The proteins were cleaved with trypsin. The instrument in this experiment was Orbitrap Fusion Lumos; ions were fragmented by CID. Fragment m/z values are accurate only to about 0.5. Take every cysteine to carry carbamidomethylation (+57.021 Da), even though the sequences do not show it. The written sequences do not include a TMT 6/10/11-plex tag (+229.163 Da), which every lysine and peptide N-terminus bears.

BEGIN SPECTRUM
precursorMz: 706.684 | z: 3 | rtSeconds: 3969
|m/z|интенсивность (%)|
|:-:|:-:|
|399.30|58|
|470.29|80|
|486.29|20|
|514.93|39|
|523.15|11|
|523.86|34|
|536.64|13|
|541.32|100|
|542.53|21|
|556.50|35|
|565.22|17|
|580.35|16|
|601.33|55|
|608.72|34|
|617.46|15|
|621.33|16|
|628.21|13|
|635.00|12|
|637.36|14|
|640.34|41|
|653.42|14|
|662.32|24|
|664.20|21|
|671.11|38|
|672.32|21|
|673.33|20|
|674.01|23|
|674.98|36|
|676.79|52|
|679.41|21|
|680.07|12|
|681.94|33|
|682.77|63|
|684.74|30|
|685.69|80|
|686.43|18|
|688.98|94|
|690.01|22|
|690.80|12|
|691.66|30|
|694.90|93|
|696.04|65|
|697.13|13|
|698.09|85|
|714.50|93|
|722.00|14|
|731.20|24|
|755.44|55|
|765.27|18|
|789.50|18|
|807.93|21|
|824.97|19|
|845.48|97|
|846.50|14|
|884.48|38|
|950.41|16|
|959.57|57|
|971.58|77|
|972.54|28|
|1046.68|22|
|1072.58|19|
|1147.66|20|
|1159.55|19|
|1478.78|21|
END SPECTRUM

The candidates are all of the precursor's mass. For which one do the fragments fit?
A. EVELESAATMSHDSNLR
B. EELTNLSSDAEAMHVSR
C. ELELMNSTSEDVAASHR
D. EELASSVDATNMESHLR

Candidate C, ELELMNSTSEDVAASHR. The b and y ions that match come to 4 for A, 2 for B, 20 for C and 5 for D.

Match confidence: confident
Marked peaks: 399.30 (y3), 470.29 (y4), 541.32 (y5), 640.34 (y6), 755.44 (y7), 884.48 (y8), 971.58 (y9), 486.29 (y9++), 1072.58 (y10), 536.64 (y10++), 1159.55 (y11), 580.35 (y11++), 637.36 (y12++), 601.33 (b3), 714.50 (b4), 845.48 (b5), 959.57 (b6), 1046.68 (b7), 1147.66 (b8), 682.77 (b10++), 1478.78 (b11), 789.50 (b12++), 824.97 (b13++), 686.43 (a4), 846.50 (b5 iso1)